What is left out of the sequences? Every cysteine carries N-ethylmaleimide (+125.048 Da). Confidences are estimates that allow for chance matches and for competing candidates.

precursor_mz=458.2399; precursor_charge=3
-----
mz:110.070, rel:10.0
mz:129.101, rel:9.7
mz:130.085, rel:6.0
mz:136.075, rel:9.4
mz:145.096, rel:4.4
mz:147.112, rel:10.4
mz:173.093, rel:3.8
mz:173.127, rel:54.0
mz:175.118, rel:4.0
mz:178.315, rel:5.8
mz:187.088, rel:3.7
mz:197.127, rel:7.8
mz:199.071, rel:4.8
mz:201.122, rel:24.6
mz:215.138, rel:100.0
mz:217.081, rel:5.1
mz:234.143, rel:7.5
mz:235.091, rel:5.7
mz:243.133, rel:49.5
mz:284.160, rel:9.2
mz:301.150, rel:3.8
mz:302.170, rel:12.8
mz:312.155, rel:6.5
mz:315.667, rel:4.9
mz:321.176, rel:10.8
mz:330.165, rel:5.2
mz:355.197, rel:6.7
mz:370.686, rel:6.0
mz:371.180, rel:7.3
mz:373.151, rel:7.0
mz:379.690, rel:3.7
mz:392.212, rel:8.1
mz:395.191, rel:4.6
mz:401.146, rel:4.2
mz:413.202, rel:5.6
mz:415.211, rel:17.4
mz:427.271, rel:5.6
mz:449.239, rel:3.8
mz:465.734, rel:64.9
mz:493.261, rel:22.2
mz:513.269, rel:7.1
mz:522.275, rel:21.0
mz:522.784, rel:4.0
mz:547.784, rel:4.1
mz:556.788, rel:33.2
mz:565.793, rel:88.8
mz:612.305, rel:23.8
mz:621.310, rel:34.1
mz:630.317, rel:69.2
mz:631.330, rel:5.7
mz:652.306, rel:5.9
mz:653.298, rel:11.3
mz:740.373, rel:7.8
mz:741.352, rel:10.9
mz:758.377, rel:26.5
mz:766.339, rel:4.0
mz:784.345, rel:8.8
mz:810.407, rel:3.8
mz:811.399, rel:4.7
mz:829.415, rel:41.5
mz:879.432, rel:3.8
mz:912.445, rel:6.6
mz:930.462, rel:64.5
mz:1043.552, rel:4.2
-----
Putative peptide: LESLTAQHTASSK (prob. 99%)
PTMs: none | Error: -1.1 ppm | Matched intensity: 87% | Protein: Uncharacterized protein (FGENESH: predicted gene_6.506, A0A0K3CFI2) | Protein's organism: Rhodotorula toruloides
Ion assignments: 110.070 [imm. H]; 129.101 [y1-H2O]; 130.085 [y1-NH3]; 145.096 [int TA-CO]; 147.112 [y1]; 173.093 [int TA]; 173.127 [int SL-CO]; 199.071 [int ES-H2O]; 201.122 [int SL]; 215.138 [a2]; 217.081 [int ES]; 234.143 [y2]; 243.133 [b2]; 301.150 [int TAQ]; 302.170 [a3]; 312.155 [b3-H2O]; 315.667 [y6(2+)]; 321.176 [y3]; 330.165 [b3]; 370.686 [y7-H2O(2+)]; 371.180 [y7-NH3(2+)]; 379.690 [y7(2+)]; 392.212 [y4]; 415.211 [y8(2+)]; 465.734 [y9(2+)]; 493.261 [y5]; 513.269 [y10-H2O(2+)]; 522.275 [y10(2+)]; 556.788 [y11-H2O(2+)]; 565.793 [y11(2+)]; 612.305 [y6-H2O]; 621.310 [y12-H2O(2+)]; 630.317 [y6]; 740.373 [y7-H2O]; 741.352 [y7-NH3]; 758.377 [y7]; 811.399 [y8-H2O]; 829.415 [y8]; 912.445 [y9-H2O]; 930.462 [y9]; 1043.552 [y10]

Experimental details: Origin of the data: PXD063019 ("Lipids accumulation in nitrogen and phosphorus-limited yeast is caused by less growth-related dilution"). The study's record names Yarrowia lipolytica and Rhodotorula toruloides. Recorded for this sample: strain: IFO0880; material: cells; method: label-free data-dependent acquisition, Orbitrap Fusion Lumos. The proteins were cleaved with trypsin. Fragmentation method: HCD.